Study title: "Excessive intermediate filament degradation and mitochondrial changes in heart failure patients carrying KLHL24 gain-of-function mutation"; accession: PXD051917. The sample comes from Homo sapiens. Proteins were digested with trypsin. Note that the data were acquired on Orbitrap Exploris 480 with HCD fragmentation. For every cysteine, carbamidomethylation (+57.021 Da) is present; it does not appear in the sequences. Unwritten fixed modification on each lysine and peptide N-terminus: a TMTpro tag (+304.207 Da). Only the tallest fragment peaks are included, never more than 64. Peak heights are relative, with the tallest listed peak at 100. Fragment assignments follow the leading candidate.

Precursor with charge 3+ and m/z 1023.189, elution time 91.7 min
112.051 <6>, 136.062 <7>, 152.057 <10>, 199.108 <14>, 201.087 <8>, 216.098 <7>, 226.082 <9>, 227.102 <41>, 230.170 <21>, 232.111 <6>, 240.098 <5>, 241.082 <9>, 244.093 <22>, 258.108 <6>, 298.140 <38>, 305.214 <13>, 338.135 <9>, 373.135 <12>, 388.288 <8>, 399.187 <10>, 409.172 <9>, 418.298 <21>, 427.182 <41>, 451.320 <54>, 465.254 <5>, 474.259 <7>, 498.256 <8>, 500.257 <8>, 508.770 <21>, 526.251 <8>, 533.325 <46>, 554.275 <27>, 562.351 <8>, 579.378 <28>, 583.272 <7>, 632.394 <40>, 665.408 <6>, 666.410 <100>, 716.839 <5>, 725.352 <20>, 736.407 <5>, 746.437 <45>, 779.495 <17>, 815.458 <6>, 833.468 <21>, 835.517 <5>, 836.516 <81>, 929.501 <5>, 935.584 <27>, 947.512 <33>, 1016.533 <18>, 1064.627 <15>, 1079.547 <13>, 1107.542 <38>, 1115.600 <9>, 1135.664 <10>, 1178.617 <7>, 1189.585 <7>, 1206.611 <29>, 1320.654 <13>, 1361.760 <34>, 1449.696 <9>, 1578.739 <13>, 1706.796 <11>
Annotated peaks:
| m/z | ion |
|---|---|
| 451.320 | y1 |
| 579.378 | y2 |
| 666.410 | y3 |
| 779.495 | y4 |
| 836.516 | y5 |
| 935.584 | y6 |
| 1064.627 | y7 |
| 1135.664 | y8 |
| 1361.760 | y10 |
| 418.298 | b1 |
| 533.325 | b2 |
| 632.394 | b3 |
| 746.437 | b4 |
| 833.468 | b5 |
| 947.512 | b6 |
| 1107.542 | b7 |
| 1206.611 | b8 |
| 1320.654 | b9 |
| 1449.696 | b10 |
| 1578.739 | b11 |
| 1706.796 | b12 |
| 562.351 | y2-NH3 |
| 736.407 | y11-H2O++ |
| 815.458 | b5-H2O |
| 929.501 | b6-H2O |
| 1189.585 | b8-NH3 |
| 1079.547 | a7 |
| 1178.617 | a8 |
| 199.108 | internal PE-CO |
| 201.087 | internal EA |
| 216.098 | internal SQ |
| 226.082 | internal NE-H2O |
| 227.102 | internal PE |
| 240.098 | internal EQ-H2O |
| 244.093 | internal NE |
| 258.108 | internal EQ |
| 298.140 | internal PEA |
| 373.135 | internal NEE |
| 427.182 | internal PEAE |
| 526.251 | internal PEAEV |
| 583.272 | internal PEAEVG |
| 305.214 | whole tag |
Plausible peptides: {"LDVNSNCVNEEQPEAEVGISQK": "very high, 99%"}
Mods: only the fixed ones
Cleavages seen: 20 of 21
Protein's organism: Homo sapiens
Order taken from the database: P13-E14